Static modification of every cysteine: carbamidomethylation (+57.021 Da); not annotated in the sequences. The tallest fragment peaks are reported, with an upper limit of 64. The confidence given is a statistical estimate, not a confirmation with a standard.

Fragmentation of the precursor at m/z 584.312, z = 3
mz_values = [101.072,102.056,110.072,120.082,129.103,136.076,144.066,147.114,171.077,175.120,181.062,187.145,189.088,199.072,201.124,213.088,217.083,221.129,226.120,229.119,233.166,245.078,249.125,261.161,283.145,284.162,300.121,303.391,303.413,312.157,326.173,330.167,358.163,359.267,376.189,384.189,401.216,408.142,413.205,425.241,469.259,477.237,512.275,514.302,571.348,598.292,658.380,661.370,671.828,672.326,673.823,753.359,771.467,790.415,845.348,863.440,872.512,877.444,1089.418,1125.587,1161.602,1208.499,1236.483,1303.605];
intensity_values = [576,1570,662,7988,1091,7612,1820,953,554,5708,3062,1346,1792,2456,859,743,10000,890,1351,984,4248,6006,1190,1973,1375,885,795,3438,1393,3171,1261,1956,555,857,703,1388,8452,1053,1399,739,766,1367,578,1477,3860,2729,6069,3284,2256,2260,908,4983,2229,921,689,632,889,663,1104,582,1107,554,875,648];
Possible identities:
* DTIFIDSSTISPDLVK | firm, 99%
Mods: none; Elemental formula: C78H127N17O28; Bond coverage: 10 of 15; Organism: Drosophila melanogaster; Measured neutral mass: 1749.914 Da
Peak annotations: b2 217.083, Imm-F 120.082, y6 658.380, y5 571.348, b3-H2O 312.157, b2-H2O 199.072, y7 771.467, b3 330.167, a2 189.088, internal-ISPD 413.205, b4 477.237, internal-PDL 326.173, y11 1161.602, y1-H2O 129.103, y1 147.114, y8 872.512, y3 359.267, internal-SPD 300.121, internal-PDLV 425.241, internal-FID 376.189

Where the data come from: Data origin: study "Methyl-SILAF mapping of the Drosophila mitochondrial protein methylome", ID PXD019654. Species of origin: Drosophila melanogaster. Proteins were cut into peptides with trypsin. Fragmentation type: HCD.